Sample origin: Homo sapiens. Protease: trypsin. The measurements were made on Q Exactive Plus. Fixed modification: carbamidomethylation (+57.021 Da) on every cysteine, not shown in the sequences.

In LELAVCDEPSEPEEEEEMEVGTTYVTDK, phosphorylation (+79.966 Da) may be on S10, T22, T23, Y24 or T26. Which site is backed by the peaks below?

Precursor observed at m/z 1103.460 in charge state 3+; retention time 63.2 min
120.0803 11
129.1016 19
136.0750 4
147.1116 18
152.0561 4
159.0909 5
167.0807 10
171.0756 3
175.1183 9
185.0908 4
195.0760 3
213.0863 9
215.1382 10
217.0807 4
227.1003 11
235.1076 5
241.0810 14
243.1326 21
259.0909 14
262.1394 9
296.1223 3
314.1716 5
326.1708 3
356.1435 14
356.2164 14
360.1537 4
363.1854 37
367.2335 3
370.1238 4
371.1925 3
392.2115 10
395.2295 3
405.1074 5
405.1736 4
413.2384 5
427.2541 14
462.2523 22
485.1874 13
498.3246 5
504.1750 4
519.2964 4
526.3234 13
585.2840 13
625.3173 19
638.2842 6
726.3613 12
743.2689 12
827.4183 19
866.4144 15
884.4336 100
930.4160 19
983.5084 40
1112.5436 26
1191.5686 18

The assignment to S10 agrees with y8 at 884.4336, y9 at 983.5084 and y10 at 1112.5436, while the assignment to T22 does not. Supporting ion data: y8 at 884.4336, y9 at 983.5084 and y10 at 1112.5436. Fit: S10, not T23. A modification at S10 accounts for y8 at 884.4336, y9 at 983.5084 and y10 at 1112.5436, whereas one at Y24 does not. Site: S10. Peptide: LELAVCDEPS(ph)EPEEEEEMEVGTTYVTDK.

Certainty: very high, 99%
Peaks accounted for:
147.11 y1
262.14 y2
363.19 y3
462.25 y4
625.32 y5
726.36 y6
827.42 y7
884.43 y8
983.51 y9
1112.54 y10
243.13 b2
356.22 b3
427.25 b4
526.32 b5
930.42 b8
129.10 y1-H2O
866.41 y8-H2O
215.14 a2
498.32 a5
217.08 int(TD)
227.10 int(EP)
241.08 int(EE-H2O)
259.09 int(EE)
314.17 int(ELA)
356.14 int(EPE)
405.11 int(CDE)
413.24 int(ELAV)
485.19 int(EPEE)
504.18 int(VCDE)
743.27 int(PEEEEE)
136.08 Imm-Y